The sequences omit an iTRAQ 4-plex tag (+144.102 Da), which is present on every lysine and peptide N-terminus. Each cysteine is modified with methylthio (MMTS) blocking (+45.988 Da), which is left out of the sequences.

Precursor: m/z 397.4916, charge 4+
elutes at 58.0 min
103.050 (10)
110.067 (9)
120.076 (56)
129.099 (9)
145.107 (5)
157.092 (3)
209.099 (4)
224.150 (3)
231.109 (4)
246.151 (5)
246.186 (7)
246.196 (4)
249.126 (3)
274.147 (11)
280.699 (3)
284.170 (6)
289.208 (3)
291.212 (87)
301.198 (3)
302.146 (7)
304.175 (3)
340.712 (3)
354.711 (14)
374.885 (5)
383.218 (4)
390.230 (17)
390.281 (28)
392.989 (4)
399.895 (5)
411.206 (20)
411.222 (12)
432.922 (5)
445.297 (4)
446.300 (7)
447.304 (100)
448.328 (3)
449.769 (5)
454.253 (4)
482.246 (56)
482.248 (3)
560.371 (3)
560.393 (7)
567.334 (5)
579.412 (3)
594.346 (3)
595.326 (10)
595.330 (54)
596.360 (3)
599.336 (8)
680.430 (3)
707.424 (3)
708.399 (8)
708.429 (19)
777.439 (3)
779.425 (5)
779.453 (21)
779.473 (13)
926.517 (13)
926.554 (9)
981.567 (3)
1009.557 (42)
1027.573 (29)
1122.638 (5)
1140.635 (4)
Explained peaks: y1 +K 291.21; y2 +V 390.28; y3 +G 447.30; y4 +L 560.39; y4++ 280.70; b1 +E 274.15; b2 +H 411.21; b3 +A 482.25; b4 +L 595.33; b5 +L 708.43; b5++ 354.71; b6 +A 779.45; b6++ 390.23; b7 +F 926.52; b8 +T 1027.57; b9 +L 1140.64; b10++ +G 599.34; b8-H2O 1009.56; b9-H2O 1122.64; a2 383.22; a3 454.25; a4 567.33; p-H2O++++ 392.99; whole tag 145.11
Match: EHALLAFTLGVK - confident, 99%
Modifications: only the fixed ones; Formula: C69[13C]6H123N17[15N]2O18; Intensity explained: 62%; Cleavages seen: 11 of 11; Observed mass: 1585.937 Da

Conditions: organism=Arabidopsis thaliana. Conditions of this sample: material: root; fraction: SCX fraction 48. The sample was digested using trypsin. The instrument was TripleTOF 5600.